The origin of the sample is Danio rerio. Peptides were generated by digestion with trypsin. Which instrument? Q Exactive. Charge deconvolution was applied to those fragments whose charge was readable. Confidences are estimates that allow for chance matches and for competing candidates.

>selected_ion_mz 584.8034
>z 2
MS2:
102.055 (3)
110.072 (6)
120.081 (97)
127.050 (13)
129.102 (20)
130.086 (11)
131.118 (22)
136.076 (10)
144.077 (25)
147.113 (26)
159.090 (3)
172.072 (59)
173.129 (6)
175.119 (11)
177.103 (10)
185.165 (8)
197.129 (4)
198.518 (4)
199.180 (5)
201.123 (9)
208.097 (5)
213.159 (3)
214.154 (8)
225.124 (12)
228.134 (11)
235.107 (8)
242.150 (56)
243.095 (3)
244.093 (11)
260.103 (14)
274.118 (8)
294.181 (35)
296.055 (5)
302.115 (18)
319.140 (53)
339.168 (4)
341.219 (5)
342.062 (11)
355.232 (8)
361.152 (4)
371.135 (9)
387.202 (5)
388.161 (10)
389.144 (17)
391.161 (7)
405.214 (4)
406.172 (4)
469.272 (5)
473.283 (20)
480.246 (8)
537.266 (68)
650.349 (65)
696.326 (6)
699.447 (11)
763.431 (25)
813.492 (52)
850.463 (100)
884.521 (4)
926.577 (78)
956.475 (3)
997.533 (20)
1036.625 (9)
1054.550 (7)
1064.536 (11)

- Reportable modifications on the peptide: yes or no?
  Modifications to report: none.

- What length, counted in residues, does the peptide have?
  11 residues in total.

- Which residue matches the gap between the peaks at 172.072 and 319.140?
  Difference 147.068, in line with phenylalanine (F) (residue mass 147.068).

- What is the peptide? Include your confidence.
  1) NGFSIIGGEFK (almost certain, 99%)

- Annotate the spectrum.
  147.113 → y1 +K
294.181 → y2 +F
480.246 → y4 +GE
537.266 → y5 +G
650.349 → y6 +I
763.431 → y7 +I
850.463 → y8 +S
997.533 → y9 +F
1054.550 → y10 +G
172.072 → b2 +NG
319.140 → b3 +F
406.172 → b4 +S
129.102 → y1-H2O
130.086 → y1-NH3
405.214 → y3-H2O
302.115 → b3-NH3
388.161 → b4-H2O
389.144 → b4-NH3
144.077 → a2
173.129 → SI-CO internal
201.123 → SI internal
228.134 → IGG internal
235.107 → FS internal
244.093 → GGE internal
341.219 → IIGG internal
391.161 → GGEF internal
102.055 → E immonium
120.081 → F immonium

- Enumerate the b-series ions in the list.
  b2, b3 and b4.

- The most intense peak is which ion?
  m/z 850.463 is due to y8, that is, the last 8 residues (SIIGGEFK), charge 1+.

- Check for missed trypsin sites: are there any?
  No missed sites.